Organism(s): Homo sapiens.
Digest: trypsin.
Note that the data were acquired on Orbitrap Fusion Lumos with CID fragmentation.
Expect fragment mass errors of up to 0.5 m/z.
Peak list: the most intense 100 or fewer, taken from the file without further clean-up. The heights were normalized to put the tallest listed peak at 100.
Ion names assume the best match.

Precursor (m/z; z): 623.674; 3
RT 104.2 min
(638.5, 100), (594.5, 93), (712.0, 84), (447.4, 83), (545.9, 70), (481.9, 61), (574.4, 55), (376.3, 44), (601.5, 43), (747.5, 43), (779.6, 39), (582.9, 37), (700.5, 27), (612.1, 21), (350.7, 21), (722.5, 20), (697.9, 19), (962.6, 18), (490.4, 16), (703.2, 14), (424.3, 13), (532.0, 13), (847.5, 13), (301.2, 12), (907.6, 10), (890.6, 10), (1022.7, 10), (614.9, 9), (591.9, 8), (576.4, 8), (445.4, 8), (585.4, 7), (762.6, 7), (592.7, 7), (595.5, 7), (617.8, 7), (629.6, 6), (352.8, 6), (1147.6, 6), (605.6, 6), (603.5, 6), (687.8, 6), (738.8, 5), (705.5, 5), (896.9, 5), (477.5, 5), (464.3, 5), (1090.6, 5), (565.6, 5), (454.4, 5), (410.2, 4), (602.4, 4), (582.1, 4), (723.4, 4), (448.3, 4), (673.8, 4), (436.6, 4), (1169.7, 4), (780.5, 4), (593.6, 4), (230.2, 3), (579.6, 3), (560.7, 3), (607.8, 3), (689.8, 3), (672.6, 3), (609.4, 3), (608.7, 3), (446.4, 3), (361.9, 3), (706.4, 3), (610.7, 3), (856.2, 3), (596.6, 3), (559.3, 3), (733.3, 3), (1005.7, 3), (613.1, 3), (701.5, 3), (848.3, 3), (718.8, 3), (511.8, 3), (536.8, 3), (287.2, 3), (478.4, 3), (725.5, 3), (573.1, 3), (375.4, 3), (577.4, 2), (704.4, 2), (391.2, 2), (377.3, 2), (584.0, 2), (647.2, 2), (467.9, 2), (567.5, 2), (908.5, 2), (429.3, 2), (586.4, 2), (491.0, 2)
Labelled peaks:
* 376.3 = y1 +K(+229.16)
* 447.4 = y2 +A
* 594.5 = y3 +F
* 722.5 = y4 +Q
* 779.6 = y5 +G
* 907.6 = y6 +Q
* 454.4 = y6++
* 1022.7 = y7 +D
* 511.8 = y7++
* 1169.7 = y8 +F
* 585.4 = y8++
* 464.3 = b2 +(+229.16)-SF
* 601.5 = b3 +H
* 301.2 = b3++
* 700.5 = b4 +V
* 350.7 = b4++
* 847.5 = b5 +F
* 424.3 = b5++
* 962.6 = b6 +D
* 481.9 = b6++
* 1090.6 = b7 +Q
* 545.9 = b7++
* 1147.6 = b8 +G
* 574.4 = b8++
* 638.5 = b9++ +Q
* 712.0 = b10++ +F
* 747.5 = b11++ +A
* 705.5 = y4-NH3
* 762.6 = y5-NH3
* 890.6 = y6-NH3
* 703.2 = b10-H2O++ or y10++
* 377.3 = y1 M+1
* 448.3 = y2 M+1
* 595.5 = y3 M+1
* 602.4 = b3 M+1
* 701.5 = b4 M+1
* 706.4 = y4-NH3 M+1
* 723.4 = y4 M+1
* 780.5 = y5 M+1
* 908.5 = y6 M+1
Proposed sequence: (+229.16)-SFHVFDQGQFAK(+229.16) (very high)
PTMs: a TMT 6/10/11-plex tag on the N-terminus and a TMT 6/10/11-plex tag on K12 | Calculated mass: 1867.9987 Da | Explained intensity: 75% | Bond coverage: 10 of 11 | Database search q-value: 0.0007 | Neutral mass: 1868.000 Da | Stretches of unproven order: S1-F2